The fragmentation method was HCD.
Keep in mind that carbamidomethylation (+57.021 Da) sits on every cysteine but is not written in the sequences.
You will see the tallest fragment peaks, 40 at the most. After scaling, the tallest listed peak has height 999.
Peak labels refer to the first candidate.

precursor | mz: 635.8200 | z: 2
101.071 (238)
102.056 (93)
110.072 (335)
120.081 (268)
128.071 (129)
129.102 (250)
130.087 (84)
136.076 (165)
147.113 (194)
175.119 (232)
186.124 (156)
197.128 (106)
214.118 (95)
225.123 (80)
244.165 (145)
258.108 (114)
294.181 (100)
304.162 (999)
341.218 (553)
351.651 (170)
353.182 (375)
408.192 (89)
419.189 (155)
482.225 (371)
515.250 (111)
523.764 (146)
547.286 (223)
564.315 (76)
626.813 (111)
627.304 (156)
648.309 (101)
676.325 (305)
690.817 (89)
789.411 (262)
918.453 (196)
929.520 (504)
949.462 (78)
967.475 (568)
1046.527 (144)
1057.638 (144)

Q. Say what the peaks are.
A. y1 at 175.119 | y2 at 304.162 | y3 at 419.189 | y4 at 547.286 | y5 at 676.325 | y6 at 789.411 | y7 at 918.453 | y8^2 at 523.764 | b2 at 225.123 | b3 at 353.182 | b4 at 482.225 | b8 at 967.475 | y8-17^2 at 515.250 | b8-18 at 949.462 | a2 at 197.128 | parent-18^2 at 626.813 | parent-17^2 at 627.304 | internal QE at 258.108 | immonium Q at 101.071 | immonium E at 102.056

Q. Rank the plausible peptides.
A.
1. [-17.0265]-QLQELEKDER: confident

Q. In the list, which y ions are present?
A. y1, y2, y3, y4, y5, y6, y7 and y8.